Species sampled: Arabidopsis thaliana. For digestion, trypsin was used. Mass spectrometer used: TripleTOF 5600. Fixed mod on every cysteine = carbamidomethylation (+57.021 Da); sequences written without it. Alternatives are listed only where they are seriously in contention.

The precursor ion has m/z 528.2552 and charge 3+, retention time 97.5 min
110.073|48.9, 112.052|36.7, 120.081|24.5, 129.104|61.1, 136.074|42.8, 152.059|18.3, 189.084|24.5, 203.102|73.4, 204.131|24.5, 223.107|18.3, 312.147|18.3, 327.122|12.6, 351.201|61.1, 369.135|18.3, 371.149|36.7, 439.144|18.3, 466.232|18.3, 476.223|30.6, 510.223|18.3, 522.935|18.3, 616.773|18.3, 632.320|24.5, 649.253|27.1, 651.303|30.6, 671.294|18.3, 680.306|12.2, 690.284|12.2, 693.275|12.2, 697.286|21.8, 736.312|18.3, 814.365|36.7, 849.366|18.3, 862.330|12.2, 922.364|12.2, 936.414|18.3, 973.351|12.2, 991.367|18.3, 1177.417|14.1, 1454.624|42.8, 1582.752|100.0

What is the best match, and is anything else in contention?
  KLESSSHYNADFGK [high, 99%]

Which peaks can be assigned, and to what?
m/z 110.073: imm. H
m/z 120.081: imm. F
m/z 129.104: y1-H2O+
m/z 136.074: imm. Y
m/z 204.131: y2+
m/z 351.201: y3+
m/z 466.232: y4+
m/z 476.223: y8++
m/z 616.773: b11++
m/z 632.320: b6+
m/z 651.303: y6+
m/z 671.294: y12++
m/z 690.284: b12++
m/z 814.365: y7+
m/z 1454.624: y13+
m/z 1582.752: precursor+

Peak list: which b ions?
b6, b11 and b12.

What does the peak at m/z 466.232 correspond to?
The signal at m/z 466.232 is annotated y4+: the last 4 residues (DFGK), charge 1+.

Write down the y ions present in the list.
y2, y3, y4, y6, y7, y8, y12 and y13.

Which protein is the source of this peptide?
26S proteasome regulatory subunit 10B homolog A (RPT4A, Q9SEI3), residues 385 to 398; it is shared, with other genes numbering 4.